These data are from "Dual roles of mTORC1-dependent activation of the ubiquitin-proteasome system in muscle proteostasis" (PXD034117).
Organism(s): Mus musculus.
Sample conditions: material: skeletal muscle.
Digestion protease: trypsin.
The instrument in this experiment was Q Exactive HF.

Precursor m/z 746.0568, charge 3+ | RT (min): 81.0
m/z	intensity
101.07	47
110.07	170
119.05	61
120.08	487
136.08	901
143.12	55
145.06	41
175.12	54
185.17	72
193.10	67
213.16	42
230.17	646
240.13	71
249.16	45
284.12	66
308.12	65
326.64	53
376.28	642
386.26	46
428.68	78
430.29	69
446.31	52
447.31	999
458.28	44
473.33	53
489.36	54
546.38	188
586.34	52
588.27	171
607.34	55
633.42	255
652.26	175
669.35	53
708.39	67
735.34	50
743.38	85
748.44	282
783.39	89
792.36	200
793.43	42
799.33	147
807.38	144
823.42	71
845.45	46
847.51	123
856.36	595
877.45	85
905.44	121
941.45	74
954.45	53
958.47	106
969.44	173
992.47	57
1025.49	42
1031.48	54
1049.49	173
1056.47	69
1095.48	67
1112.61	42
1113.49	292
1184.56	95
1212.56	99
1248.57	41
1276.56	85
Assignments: 447.31 -> y2, 136.08 -> Y immonium, 230.17 -> whole tag, 376.28 -> y1, 856.36 -> b5, 120.08 -> F immonium, 1113.49 -> b8, 748.44 -> y5, 633.42 -> y4, 792.36 -> b5-CH4SO, 546.38 -> y3, 652.26 -> b3, 969.44 -> b6, 1049.49 -> b8-CH4SO, 588.27 -> b3-CH4SO, 799.33 -> b4, 847.51 -> y6, 905.44 -> b6-CH4SO, 1212.56 -> b9-CH4SO, 1276.56 -> b9, 941.45 -> a6, 185.17 -> internal LV-CO, 1056.47 -> b7, 430.29 -> y2-NH3, 1095.48 -> b8-H2O, 308.12 -> internal SGY, 992.47 -> b7-CH4SO, 735.34 -> b4-CH4SO, 213.16 -> internal LV, 145.06 -> internal SG, 1248.57 -> a9
Peptide candidates:
* (+229.16)-M(+15.99)C(+57.02)DFGISGYLVDSVAK(+229.16) [very strong, 99%]
Modifications: a TMT 6/10/11-plex tag on the N-terminus, oxidation on M1, carbamidomethylation on C2 and a TMT 6/10/11-plex tag on K16
Calculated monoisotopic mass: 2235.1321 Da
Intensity explained: 77%
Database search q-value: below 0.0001
Measured neutral mass: 2235.149 Da
Residues whose order the peaks leave open: M1-D3